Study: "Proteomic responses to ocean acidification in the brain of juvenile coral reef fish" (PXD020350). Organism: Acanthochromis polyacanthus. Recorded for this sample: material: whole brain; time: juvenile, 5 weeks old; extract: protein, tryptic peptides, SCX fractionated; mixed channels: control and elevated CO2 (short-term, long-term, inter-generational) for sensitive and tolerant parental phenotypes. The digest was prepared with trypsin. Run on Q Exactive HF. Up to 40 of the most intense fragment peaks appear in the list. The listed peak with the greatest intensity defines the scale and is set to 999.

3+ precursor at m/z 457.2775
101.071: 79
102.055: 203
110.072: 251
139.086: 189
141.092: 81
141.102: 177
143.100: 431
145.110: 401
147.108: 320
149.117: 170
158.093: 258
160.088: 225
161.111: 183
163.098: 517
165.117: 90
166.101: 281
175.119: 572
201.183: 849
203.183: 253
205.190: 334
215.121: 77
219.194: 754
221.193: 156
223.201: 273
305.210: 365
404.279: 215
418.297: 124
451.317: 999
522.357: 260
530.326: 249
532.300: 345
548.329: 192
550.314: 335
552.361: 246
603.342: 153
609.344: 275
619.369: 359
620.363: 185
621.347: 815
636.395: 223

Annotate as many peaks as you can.
y1 at 451.317, y2 at 522.357, y3 at 636.395, b3 at 550.314, b4 at 621.347, y3-NH3 at 619.369, b3-H2O at 532.300, b4-H2O at 603.342, cleaved tag at 305.210

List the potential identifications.
[+304.2054]-SGTAINAK[+304.2054] (98%)

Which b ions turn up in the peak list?
b3 and b4.